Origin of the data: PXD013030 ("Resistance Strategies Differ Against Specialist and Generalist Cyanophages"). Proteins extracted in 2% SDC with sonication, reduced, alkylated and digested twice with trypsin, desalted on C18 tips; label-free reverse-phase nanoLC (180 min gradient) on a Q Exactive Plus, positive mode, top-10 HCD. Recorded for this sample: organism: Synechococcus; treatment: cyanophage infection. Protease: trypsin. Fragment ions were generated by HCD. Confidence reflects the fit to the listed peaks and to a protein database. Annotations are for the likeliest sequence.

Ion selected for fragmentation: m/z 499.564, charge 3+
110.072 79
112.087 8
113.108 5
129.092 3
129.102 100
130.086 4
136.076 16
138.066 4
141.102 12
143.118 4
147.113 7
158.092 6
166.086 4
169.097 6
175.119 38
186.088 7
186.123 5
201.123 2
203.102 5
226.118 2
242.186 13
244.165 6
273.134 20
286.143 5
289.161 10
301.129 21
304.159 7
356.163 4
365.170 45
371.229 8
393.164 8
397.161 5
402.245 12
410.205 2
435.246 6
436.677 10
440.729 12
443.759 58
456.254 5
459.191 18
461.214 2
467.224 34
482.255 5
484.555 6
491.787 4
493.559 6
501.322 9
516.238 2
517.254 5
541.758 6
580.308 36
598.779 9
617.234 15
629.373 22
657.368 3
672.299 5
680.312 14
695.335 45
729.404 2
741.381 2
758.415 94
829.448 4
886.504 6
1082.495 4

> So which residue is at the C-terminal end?
Arginine (R).

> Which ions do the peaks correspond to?
175.119 (y1), 304.159 (y2), 467.224 (y3), 580.308 (y4), 695.335 (y5), 440.729 (y6(2+)), 541.758 (y8(2+)), 598.779 (y9(2+)), 680.312 (y10(2+)), 301.129 (b2), 617.234 (b5), 459.191 (b7(2+)), 158.092 (y1-17), 397.161 (b3-18), 393.164 (b6-17(2+)), 273.134 (a2), 493.559 (p-18(3+)), 110.072 (immonium H), 112.087 (immonium R-17), 136.076 (immonium Y)

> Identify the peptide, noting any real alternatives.
#1 HYNSDK(+57.02)DLYER [good]

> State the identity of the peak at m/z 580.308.
The ion y4 gives the peak at m/z 580.308; it corresponds to the last 4 residues (LYER), charge 1+.

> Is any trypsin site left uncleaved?
Zero missed sites.

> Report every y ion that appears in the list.
y1, y2, y3, y4, y5, y6, y8, y9 and y10.